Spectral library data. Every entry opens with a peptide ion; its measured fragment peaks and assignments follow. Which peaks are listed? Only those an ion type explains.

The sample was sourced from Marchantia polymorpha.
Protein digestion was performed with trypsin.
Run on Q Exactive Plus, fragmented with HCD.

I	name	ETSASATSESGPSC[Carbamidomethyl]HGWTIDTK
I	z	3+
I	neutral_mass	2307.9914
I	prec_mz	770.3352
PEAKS
102.0549: 199 = a1; 129.1019: 255 = y1-18; 131.0814: 112 = internal-SA-28; 147.1124: 229 = y1; 159.0756: 179 = internal-SA; 185.0909: 300 = internal-PS; 203.1014: 276 = a2; 213.0858: 213 = b2-18; 231.0947: 155 = b2; 248.1591: 999 = y2;
300.1178: 435 = b3-18; 363.1855: 110 = y3; 371.1530: 354 = b4-18; 458.1875: 170 = b5-18; 577.3168: 130 = y5; 651.2941: 121 = y11(2+); 679.8073: 268 = y12(2+); 723.3239: 492 = y13(2+); 787.8407: 191 = y14(2+); 820.4185: 180 = y7;
831.3597: 670 = y15(2+); 881.8870: 544 = y16(2+); 917.3972: 429 = y17(2+); 960.9227: 598 = y18(2+); 1039.9419: 320 = y20(2+); 1358.5905: 156 = y12; 1445.6151: 122 = y13
Estimated probability: 99%